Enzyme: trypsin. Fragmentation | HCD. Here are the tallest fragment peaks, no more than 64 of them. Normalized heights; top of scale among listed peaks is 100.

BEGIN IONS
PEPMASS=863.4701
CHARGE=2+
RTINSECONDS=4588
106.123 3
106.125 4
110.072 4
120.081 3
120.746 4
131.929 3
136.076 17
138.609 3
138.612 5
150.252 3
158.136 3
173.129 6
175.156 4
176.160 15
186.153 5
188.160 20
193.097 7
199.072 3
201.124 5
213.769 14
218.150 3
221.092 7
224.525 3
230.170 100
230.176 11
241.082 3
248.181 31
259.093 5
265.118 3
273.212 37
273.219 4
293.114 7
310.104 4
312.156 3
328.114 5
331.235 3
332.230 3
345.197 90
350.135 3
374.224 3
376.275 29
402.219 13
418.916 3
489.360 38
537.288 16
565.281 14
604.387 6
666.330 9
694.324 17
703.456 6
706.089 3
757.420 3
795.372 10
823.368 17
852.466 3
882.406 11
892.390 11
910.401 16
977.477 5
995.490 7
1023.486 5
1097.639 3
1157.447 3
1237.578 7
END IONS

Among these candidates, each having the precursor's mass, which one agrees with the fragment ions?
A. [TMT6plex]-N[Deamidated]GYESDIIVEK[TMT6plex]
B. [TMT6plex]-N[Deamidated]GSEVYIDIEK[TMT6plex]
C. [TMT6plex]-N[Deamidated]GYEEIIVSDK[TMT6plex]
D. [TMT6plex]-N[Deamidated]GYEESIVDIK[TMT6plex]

Candidate D. How many b and y ions match? 6 for A, 3 for B, 6 for C and 12 for D.

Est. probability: 99%
Fragment matches:
ion	m/z
whole tag	230.17
b1	345.20
y2	489.36
y1	376.28
b4	694.32
Y immonium	136.08
b5	823.37
a3	537.29
b6	910.40
b3	565.28
b2	402.22
a6	882.41
b6-H2O	892.39
a5	795.37
a4	666.33
b9	1237.58
internal GY-CO	193.10
internal YE	293.11
internal GY	221.09
a7	995.49
y3	604.39
internal SI-CO	173.13
y4	703.46
internal SI	201.12
b7	1023.49
internal EE	259.09
a2	374.22
internal GYE	350.14
internal EE-H2O	241.08
internal YE-CO	265.12